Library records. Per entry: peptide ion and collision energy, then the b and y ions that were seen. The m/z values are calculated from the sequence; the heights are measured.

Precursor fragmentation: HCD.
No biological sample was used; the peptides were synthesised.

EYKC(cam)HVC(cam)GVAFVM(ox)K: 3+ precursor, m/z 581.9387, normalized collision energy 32
147.113 62 y1
270.646 5 y4²⁺
294.148 100 y2
359.652 8 b5²⁺
393.217 48 y3
464.225 10 y8²⁺
517.713 6 b8²⁺
540.285 33 y4
602.766 35 b10²⁺
611.322 76 y5
662.304 47 y11²⁺
676.300 24 b11²⁺
718.298 42 b5
726.351 52 y12²⁺
767.412 52 y7
799.352 43 b13²⁺
927.443 62 y8
1026.511 6 y9

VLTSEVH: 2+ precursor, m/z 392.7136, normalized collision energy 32
156.077 100 y1
213.160 15 b2
255.145 30 y2
384.188 6 y3
471.220 14 y4
530.282 1 b5
572.267 41 y5
685.352 9 y6

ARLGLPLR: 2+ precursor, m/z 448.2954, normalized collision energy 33
175.119 100 y1
228.146 12 b2
288.203 7 y2
304.698 15 b6²⁺
385.256 19 y3
412.777 13 y7²⁺
511.335 55 b5
555.361 41 y5
608.388 6 b6
668.445 63 y6
721.472 28 b7

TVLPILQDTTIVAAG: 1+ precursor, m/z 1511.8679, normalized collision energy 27
314.207 7 b3
411.260 10 b4
524.344 18 b5
637.428 37 b6
765.487 51 b7
880.514 37 b8
981.562 100 b9
1082.609 60 b10
1195.693 51 b11
1198.668 13 y12
1294.762 57 b12
1311.752 9 y13
1365.799 21 b13
1436.836 18 b14

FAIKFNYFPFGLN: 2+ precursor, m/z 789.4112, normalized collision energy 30
133.061 39 y1
219.113 20 b2
246.145 11 y2
303.166 8 y3
332.197 6 b3
442.737 11 b7²⁺
450.235 9 y4
460.292 6 b4
516.271 6 b8²⁺
547.287 100 y5
607.360 10 b5
666.842 11 b11²⁺
694.356 18 y6
721.403 14 b6
884.466 39 b7
1031.535 75 b8
1128.588 5 b9
1275.656 6 b10
1332.678 21 b11

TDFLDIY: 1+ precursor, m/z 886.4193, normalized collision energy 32
182.081 12 y1
217.082 6 b2
295.165 20 y2
364.150 100 b3
477.234 5 b4
592.261 42 b5
705.345 5 b6

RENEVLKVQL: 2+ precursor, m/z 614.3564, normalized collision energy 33
132.102 3 y1
260.160 19 y2
286.151 1 b2
314.656 2 b5²⁺
359.229 6 y3
400.194 2 b3
435.246 2 b7²⁺
484.780 44 b8²⁺
487.324 8 y4
529.237 20 b4
548.809 17 b9²⁺
600.408 2 y5
628.305 37 b5
741.389 100 b6
869.484 67 b7
968.552 28 b8

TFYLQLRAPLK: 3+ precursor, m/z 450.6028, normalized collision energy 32
147.113 41 y1
249.123 27 b2
260.197 3 y2
357.250 11 y3
413.269 22 y7²⁺
428.287 8 y4
469.811 59 y8²⁺
551.343 100 y9²⁺
584.388 14 y5
624.877 16 y10²⁺
697.472 38 y6
825.531 68 y7
938.615 24 y8

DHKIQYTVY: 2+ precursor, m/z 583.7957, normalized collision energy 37
182.081 67 y1
253.093 100 b2
281.150 24 y2
311.669 2 b5²⁺
381.188 31 b3
382.197 5 y3
443.725 5 b7²⁺
493.259 1 b8²⁺
494.272 33 b4
622.331 24 b5
785.394 9 b6
786.403 3 y6
886.442 8 b7
914.498 1 y7

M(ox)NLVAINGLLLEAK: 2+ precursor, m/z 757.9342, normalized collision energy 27
147.113 3 y1
218.150 8 y2
262.086 75 b2
375.170 100 b3
460.277 10 y4
474.238 30 b4
545.275 13 b5
573.361 7 y5
658.359 5 b6
686.445 2 y6
743.466 11 y7
772.402 1 b7
857.509 32 y8
942.508 1 b9
970.593 31 y9
1041.630 89 y10
1055.592 1 b10
1140.699 58 y11
1253.783 12 y12
1367.826 2 y13

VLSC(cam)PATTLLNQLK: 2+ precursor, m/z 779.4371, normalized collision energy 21
147.113 7 y1
213.160 18 b2
260.197 4 y2
300.192 8 b3
388.255 3 y3
460.222 29 b4
502.298 11 y4
549.830 24 y10²⁺
615.382 7 y5
628.312 4 b6
629.845 38 y11²⁺
673.361 45 y12²⁺
728.466 6 y6
729.360 3 b7
729.903 9 y13²⁺
829.514 10 y7
930.562 9 y8
943.492 4 b9
1001.599 5 y9
1056.576 4 b10
1098.652 100 y10
1258.682 6 y11
1298.677 2 b12
1345.714 23 y12
1411.761 2 b13